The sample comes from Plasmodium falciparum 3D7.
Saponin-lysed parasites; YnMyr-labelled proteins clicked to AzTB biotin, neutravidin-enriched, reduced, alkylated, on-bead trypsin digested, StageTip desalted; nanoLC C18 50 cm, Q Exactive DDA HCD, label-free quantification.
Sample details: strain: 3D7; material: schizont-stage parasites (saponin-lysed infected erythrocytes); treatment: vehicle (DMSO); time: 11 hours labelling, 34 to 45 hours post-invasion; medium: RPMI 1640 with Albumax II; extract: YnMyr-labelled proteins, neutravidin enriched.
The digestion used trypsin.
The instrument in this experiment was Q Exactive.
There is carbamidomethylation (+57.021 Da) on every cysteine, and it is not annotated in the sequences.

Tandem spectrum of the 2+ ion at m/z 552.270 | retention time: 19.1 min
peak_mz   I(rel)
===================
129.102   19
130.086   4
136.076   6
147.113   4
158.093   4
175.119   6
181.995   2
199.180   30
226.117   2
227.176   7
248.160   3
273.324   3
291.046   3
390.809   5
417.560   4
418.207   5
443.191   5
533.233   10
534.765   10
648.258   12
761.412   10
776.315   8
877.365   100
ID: IITQDDNER - secure, 99%
Modifications: none
Chemical formula: C44H74N14O19
Calculated mass: 1102.5255 Da
Protein match: Myosin-A (MyoA, Q8IDR3)
Position in protein: 277-285
Neutral mass: 1102.525 Da
Order taken from the database: N7-E8
Peak annotations:
y1 175.119
y3 418.207
y4 533.233
y5 648.258
y6 776.315
y7 877.365
b2 227.176
y1-NH3 158.093
a2 199.180